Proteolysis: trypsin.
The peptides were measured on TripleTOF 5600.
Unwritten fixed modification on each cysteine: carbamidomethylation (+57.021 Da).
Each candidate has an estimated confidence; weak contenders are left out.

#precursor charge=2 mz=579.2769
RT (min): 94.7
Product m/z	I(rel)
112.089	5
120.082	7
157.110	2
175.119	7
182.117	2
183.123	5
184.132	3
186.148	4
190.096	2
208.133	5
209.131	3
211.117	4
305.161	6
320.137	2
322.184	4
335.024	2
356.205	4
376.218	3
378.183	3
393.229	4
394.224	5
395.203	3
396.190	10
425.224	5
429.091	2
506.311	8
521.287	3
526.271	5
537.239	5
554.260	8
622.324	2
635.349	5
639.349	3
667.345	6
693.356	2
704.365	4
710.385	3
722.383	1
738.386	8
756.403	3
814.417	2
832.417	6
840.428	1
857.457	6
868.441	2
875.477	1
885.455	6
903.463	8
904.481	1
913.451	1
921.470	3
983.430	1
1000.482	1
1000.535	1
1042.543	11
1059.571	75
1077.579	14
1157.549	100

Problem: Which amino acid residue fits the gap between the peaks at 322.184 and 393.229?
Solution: Measured gap 71.045 versus residue mass 71.037: a match to alanine (A).

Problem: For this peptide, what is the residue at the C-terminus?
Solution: Arginine (R)

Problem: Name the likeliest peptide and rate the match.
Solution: RAQS[Phospho]EIAFR - 0.99

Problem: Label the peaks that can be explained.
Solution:
* 120.082 = F immonium
* 157.110 = y1-H2O
* 175.119 = y1
* 211.117 = b2-NH3
* 305.161 = y2-NH3
* 322.184 = y2
* 356.205 = b3
* 393.229 = y3
* 425.224 = b4-H3PO4
* 506.311 = y4
* 554.260 = b5-H3PO4
* 635.349 = y5
* 667.345 = b6-H3PO4
* 704.365 = y6-H3PO4
* 738.386 = b7-H3PO4
* 832.417 = y7-H3PO4
* 885.455 = b8-H3PO4
* 903.463 = y8-H3PO4
* 983.430 = b8
* 1157.549 = precursor

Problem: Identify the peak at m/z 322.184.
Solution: The peak at m/z 322.184 belongs to y2, i.e. the last 2 residues (FR), charge 1+.

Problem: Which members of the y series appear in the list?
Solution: y1, y2, y3, y4 and y5.